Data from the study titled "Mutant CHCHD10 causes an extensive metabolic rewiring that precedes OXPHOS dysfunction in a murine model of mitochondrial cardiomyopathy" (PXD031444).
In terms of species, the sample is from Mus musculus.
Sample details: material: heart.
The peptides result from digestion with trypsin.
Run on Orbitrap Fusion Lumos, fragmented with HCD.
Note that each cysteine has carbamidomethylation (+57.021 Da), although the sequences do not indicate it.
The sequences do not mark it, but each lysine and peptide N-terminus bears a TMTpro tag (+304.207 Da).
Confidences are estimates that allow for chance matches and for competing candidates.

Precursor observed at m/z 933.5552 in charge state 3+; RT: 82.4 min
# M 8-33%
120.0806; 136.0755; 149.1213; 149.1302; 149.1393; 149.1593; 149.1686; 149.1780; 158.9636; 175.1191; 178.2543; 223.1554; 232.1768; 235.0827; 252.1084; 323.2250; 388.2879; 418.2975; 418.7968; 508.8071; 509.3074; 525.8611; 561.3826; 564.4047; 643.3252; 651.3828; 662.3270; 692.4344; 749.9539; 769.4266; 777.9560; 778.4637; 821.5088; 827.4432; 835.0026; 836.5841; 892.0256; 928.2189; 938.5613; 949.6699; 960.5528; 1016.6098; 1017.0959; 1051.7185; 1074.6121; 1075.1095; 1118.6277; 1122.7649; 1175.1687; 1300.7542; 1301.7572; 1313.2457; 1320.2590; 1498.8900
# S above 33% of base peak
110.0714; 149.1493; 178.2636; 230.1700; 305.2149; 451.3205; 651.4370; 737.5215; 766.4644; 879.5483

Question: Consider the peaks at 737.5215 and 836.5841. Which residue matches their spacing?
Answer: The match is valine (V): gap 99.0626, residue mass 99.0684.

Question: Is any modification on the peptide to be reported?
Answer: Reportable modification: yes; deamidation on N7.

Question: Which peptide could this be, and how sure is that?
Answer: KVITAFN[Deamidated]DGLNHLDSLK [0.85]

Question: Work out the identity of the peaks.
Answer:
mz,ion
451.3205,y(1) +K
564.4047,y(2) +L
651.4370,y(3) +S
766.4644,y(4) +D
879.5483,y(5) +L
1016.6098,y(6) +H
508.8071,y(6)++
1300.7542,y(9) +GLN
737.5215,b(1) +K
836.5841,b(2) +V
418.7968,b(2)++
949.6699,b(3) +I
525.8611,b(4)++ +T
561.3826,b(5)++ +A
692.4344,b(7)++ +FN[Deamidated]
1498.8900,b(8) +D
749.9539,b(8)++
778.4637,b(9)++ +G
835.0026,b(10)++ +L
892.0256,b(11)++ +N
960.5528,b(12)++ +H
1017.0959,b(13)++ +L
1074.6121,b(14)++ +D
252.1084,int NH
110.0714,Imm-H
120.0806,Imm-F
305.2149,tag ion
509.3074,y(6)++ M+1
1075.1095,b(14)++ M+1
1301.7572,y(9) M+1

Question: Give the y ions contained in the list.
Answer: y1, y2, y3, y4, y5, y6 and y9.

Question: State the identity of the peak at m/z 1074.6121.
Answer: The ion b(14)++ accounts for m/z 1074.6121: the first 14 residues (KVITAFNDGLNHLD), charge 2+.

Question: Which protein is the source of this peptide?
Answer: Hemoglobin subunit beta-1 (Hbb-b1, P02088), residues 67 to 83 (shared; other genes: 2).